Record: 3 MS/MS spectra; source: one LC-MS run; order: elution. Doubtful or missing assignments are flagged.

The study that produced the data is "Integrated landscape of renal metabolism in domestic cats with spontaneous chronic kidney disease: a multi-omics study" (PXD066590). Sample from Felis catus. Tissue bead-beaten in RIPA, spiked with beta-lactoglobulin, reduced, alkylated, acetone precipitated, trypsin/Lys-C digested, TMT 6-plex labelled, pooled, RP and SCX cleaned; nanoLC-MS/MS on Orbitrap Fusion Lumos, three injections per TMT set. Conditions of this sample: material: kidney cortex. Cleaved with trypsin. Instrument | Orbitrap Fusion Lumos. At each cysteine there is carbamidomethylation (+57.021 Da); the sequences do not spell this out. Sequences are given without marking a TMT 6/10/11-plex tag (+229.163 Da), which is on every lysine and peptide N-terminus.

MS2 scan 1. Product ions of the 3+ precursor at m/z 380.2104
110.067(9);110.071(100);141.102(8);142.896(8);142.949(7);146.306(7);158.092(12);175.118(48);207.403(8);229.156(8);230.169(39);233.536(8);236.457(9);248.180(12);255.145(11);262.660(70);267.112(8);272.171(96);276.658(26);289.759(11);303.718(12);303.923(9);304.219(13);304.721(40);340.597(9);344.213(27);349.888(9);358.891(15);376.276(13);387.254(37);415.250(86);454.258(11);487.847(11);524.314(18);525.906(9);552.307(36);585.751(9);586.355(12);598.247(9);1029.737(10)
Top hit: NAHVTDPR (low)
Fragment annotation:
110.071,immonium H
158.092,y1-17
175.118,y1
230.169,whole tag
255.145,y2-17
272.171,y2
276.658,b3^2
344.213,b1
387.254,a2
415.250,b2
524.314,a3
552.307,b3

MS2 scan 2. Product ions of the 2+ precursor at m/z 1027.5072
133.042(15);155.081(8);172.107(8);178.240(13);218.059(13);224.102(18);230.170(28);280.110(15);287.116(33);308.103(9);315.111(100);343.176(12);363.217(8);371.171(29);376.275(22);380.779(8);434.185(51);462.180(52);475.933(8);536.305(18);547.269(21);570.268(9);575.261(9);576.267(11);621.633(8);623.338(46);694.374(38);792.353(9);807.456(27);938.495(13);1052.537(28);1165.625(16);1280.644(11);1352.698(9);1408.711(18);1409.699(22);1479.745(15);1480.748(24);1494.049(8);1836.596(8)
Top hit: unidentified

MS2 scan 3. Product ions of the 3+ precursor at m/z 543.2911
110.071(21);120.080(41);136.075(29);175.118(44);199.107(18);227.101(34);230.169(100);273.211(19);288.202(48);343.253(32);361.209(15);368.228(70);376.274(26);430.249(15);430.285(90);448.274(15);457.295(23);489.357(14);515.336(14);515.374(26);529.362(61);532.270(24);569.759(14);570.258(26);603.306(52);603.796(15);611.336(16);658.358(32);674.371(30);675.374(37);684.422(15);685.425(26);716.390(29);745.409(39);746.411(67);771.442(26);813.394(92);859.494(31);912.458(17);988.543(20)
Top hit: AFYSDVIAEDLR (fairly high)
Precursor mass error: +3.6 ppm
Share of listed intensity explained: 39%
Backbone bonds with an ion: 8 of 11
From protein: Solute carrier family 12 member 3 (SLC12A3, A0ABI7W2V1)
Protein's organism: Felis catus
Fragment annotation:
120.080,immonium F
136.075,immonium Y
175.118,y1
230.169,whole tag
273.211,a1
288.202,y2
448.274,b2
532.270,y4
603.306,y5
611.336,b3
716.390,y6
813.394,b5
912.458,b6